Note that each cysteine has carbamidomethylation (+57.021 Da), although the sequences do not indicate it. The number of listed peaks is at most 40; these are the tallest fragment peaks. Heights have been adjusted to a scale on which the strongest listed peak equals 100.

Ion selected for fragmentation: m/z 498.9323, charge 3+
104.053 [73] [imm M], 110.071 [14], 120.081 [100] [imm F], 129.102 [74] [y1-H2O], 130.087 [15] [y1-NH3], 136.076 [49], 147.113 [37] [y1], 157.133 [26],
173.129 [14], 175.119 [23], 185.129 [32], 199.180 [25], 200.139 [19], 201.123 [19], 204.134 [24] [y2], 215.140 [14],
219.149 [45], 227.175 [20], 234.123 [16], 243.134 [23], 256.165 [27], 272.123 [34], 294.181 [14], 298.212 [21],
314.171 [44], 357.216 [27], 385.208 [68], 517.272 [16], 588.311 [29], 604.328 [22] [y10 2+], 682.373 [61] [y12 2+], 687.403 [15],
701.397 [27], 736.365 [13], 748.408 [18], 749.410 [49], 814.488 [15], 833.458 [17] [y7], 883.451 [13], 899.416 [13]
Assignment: MGVNFIKDCIIGK
Probability: 90%
Other candidates: none
Elemental formula: C66H111N17O18S2; Intensity explained: 35%; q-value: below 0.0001; Precursor neutral mass: 1493.775 Da; Residues the ladder does not order: G2-V3, N4-I6, K7-I11

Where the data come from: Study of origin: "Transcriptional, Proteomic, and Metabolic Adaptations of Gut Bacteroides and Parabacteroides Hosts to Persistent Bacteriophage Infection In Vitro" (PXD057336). The protease used was trypsin. Precursors were fragmented using HCD; instrument: Orbitrap Exploris 480.